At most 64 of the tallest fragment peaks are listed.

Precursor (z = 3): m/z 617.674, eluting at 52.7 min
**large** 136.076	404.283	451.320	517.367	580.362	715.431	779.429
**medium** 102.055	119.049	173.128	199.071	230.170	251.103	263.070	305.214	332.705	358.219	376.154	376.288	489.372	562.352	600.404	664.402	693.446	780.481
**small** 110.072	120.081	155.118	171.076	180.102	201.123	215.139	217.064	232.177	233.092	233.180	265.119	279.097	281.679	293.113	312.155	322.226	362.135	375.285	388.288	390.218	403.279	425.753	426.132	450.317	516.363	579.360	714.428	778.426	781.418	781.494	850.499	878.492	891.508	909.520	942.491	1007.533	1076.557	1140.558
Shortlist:
1. [TMTpro]-VIM[Oxidation]DYESLEK[TMTpro]	99%
Modifications: a TMTpro tag on the N-terminus, oxidation on M3 and a TMTpro tag on K10; Formula: C70[13C]14H137N13[15N]4O26S; Explained intensity: 84%; Bonds covered: 9 of 9; From protein: Purine nucleoside phosphorylase (PNP, P00491); Location: 245-254; Organism: Homo sapiens; Observed mass: 1850.000 Da; Order not shown by the fragments: none
Assignments: 102.055 = immonium E, 136.076 = immonium Y, 173.128 = internal SL-CO, 201.123 = internal SL, 251.103 = internal DY-CO, 263.070 = internal M[Oxidation]D, 265.119 = internal YE-CO, 279.097 = internal DY, 281.679 = y2-H2O++, 293.113 = internal YE, 305.214 = tag ion, 376.154 = internal IM[Oxidation]D, 376.288 = a1, 404.283 = b1, 426.132 = internal M[Oxidation]DY, 451.320 = y1, 489.372 = a2, 517.367 = b2, 562.352 = y2-H2O, 580.362 = y2, 600.404 = b3-CH4SO, 664.402 = b3, 693.446 = y3, 715.431 = b4-CH4SO, 779.429 = b4, 780.481 = y4, 878.492 = b5-CH4SO, 891.508 = y5-H2O, 909.520 = y5, 942.491 = b5, 1007.533 = b6-CH4SO, 1140.558 = b7-H2O

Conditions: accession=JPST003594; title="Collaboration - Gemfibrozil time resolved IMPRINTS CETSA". The sample was obtained from Homo sapiens. Protease: trypsin. Precursors were fragmented using HCD; instrument: Q Exactive.